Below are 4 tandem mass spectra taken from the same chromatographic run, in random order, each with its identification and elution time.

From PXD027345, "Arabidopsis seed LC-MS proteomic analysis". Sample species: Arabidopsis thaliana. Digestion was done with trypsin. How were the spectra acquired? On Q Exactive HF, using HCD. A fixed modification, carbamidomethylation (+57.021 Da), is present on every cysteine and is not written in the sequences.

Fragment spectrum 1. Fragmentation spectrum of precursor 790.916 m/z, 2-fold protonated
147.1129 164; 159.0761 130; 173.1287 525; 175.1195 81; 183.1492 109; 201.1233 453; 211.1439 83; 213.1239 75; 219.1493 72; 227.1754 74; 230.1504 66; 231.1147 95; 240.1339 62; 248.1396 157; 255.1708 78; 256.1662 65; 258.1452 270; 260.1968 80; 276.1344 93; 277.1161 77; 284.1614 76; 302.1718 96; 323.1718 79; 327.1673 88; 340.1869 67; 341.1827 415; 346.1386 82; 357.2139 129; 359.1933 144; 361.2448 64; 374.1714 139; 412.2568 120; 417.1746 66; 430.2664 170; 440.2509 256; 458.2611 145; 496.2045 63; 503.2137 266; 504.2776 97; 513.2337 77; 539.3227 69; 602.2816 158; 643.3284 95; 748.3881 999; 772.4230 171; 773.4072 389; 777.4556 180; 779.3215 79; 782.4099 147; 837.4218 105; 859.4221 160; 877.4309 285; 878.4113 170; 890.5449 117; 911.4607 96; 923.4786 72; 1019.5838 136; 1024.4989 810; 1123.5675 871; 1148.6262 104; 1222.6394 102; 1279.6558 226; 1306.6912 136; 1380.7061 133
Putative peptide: SLTGVVFEPFEEVK
Assignment confidence: almost certain, 99%
Other contenders: none close
Peak assignments: 147.1129: y1; 159.0761: int TG; 173.1287: a2; 201.1233: b2; 240.1339: int TGV-H2O; 256.1662: int GVV; 258.1452: int TGV; 277.1161: int FE; 284.1614: b3-H2O; 302.1718: b3; 341.1827: b4-H2O; 357.2139: y3-H2O; 359.1933: b4; 374.1714: int FEP; 430.2664: a5; 440.2509: b5-H2O; 458.2611: b5; 503.2137: int EPFE; 539.3227: b6-H2O; 602.2816: int PFEEV; 748.3881: y6; 859.4221: y7-H2O; 877.4309: y7; 1024.4989: y8; 1123.5675: y9; 1222.6394: y10; 1279.6558: y11; 1380.7061: y12
tR = 48.0 min

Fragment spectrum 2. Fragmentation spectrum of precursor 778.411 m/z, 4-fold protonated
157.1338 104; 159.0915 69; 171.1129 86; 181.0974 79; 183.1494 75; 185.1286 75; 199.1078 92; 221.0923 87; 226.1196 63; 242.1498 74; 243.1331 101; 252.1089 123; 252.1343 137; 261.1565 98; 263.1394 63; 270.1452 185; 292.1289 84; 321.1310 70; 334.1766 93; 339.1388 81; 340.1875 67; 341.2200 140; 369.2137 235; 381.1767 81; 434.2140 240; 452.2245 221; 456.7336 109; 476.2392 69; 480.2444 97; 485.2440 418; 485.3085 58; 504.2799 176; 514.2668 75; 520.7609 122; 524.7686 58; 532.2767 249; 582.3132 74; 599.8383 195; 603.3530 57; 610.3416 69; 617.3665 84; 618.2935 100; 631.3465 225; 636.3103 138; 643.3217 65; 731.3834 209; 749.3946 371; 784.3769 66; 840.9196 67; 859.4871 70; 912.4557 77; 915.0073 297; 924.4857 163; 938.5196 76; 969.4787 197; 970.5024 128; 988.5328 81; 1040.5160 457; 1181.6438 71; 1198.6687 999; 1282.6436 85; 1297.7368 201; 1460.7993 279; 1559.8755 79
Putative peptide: NHSIPSIYGALEPTAVYVPIEEILKDNK
Assignment confidence: highly likely, 90%
Other contenders: none close
Peak assignments: 157.1338: int AL-CO; 171.1129: int AV; 181.0974: int PT-H2O; 185.1286: int AL; 199.1078: int PT; 221.0923: int YG; 242.1498: int GAL; 243.1331: int LE; 252.1089: b2; 252.1343: int PTA-H2O; 261.1565: y2; 263.1394: int VY; 270.1452: int PTA; 292.1289: int YGA; 321.1310: b3-H2O; 334.1766: int IYG; 339.1388: b3; 340.1875: int LEP; 369.2137: int PTAV; 434.2140: b4-H2O; 452.2245: b4; 456.7336: b8(2+); 476.2392: b9-H2O(2+); 485.2440: b9(2+); 504.2799: y4; 520.7609: b10(2+); 532.2767: int PTAVY; 582.3132: int PIEEI; 599.8383: y10(2+); 610.3416: y16(3+); 617.3665: y5; 618.2935: b6-H2O; 631.3465: int PTAVYV; 636.3103: b6; 731.3834: b7-H2O; 749.3946: b7; 859.4871: y7; 912.4557: b8; 915.0073: y16(2+); 969.4787: b9; 988.5328: y8; 1040.5160: b10; 1181.6438: y21(2+); 1198.6687: y10; 1282.6436: b12; 1297.7368: y11; 1460.7993: y12; 1559.8755: y13
tR = 58.1 min

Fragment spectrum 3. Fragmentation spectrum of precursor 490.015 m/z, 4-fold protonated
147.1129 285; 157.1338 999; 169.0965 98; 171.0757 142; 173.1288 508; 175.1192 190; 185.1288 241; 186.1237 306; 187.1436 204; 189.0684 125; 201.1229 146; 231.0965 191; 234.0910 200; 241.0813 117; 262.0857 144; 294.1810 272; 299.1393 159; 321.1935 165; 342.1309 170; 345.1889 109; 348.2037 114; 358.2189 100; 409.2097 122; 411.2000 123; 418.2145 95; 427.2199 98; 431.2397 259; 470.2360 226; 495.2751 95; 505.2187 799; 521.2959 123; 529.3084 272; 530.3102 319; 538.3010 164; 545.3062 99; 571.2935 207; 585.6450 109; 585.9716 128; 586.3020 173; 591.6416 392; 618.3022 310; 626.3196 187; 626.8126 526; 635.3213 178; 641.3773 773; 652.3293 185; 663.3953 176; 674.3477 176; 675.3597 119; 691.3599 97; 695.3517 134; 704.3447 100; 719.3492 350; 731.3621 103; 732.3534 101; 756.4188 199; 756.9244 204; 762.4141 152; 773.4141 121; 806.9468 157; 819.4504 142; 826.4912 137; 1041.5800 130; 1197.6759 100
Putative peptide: ALCTGEKGVGGTGKPLHFK
Assignment confidence: almost certain, 99%
Other contenders: none close
Peak assignments: 147.1129: y1; 157.1338: a2; 185.1288: b2; 294.1810: y2; 321.1935: y5(2+); 348.2037: int PLH; 431.2397: y3; 495.2751: int PLHF; 521.2959: y10(2+); 538.3010: y16(3+); 591.6416: y17(3+); 641.3773: y5; 663.3953: y13(2+); 756.4188: y15(2+); 756.9244: y15(2+)+i; 806.9468: y16(2+); 826.4912: y7; 1041.5800: y10; 1197.6759: y12
Likely interfering peptide: TRPDPQVEIQER [z=3] - 175.1192: y1; 470.2360: b4; 545.3062: y4; 674.3477: y5; 695.3517: b6; 773.4141: y6
tR = 16.6 min

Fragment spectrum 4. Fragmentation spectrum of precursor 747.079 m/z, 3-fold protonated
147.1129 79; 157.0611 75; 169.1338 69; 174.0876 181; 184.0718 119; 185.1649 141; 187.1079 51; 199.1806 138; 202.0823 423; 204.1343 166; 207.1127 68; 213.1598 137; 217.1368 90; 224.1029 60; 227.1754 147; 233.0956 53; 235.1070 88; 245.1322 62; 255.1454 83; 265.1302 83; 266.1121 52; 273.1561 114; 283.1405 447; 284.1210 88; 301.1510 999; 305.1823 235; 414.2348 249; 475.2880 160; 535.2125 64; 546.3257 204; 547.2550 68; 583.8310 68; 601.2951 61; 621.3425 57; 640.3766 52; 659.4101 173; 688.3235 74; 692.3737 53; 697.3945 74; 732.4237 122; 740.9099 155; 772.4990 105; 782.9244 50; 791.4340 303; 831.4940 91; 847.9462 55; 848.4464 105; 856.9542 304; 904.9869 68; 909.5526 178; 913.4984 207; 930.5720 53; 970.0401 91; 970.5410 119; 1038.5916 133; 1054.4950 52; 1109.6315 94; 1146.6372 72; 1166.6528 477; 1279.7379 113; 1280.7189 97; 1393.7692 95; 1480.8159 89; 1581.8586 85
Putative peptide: NSVIIMTSNLGAEHLLAGLTGK
Assignment confidence: almost certain, 99%
Other contenders: none close
Peak assignments: 147.1129: y1; 174.0876: a2; 184.0718: b2-H2O; 185.1649: int VI-CO; 187.1079: y2-NH3; 199.1806: int II-CO; 202.0823: b2; 204.1343: y2; 213.1598: int VI; 217.1368: int IM-CO; 227.1754: int II; 233.0956: int MT; 245.1322: int IM; 273.1561: a3; 283.1405: b3-H2O; 284.1210: b3-NH3; 301.1510: b3; 305.1823: y3; 414.2348: b4; 475.2880: y5; 546.3257: y6; 583.8310: y12(2+); 640.3766: y13(2+); 659.4101: y7; 697.3945: y14(2+); 740.9099: y15(2+); 772.4990: y8; 782.9244: y16-NH3(2+); 791.4340: y16(2+); 847.9462: y17-H2O(2+); 848.4464: y17-NH3(2+); 856.9542: y17(2+); 904.9869: y18-NH3(2+); 909.5526: y9; 913.4984: y18(2+); 970.0401: y19(2+); 970.5410: y19(2+)+i; 1038.5916: y10; 1109.6315: y11; 1166.6528: y12; 1279.7379: y13; 1393.7692: y14; 1480.8159: y15; 1581.8586: y16
tR = 50.6 min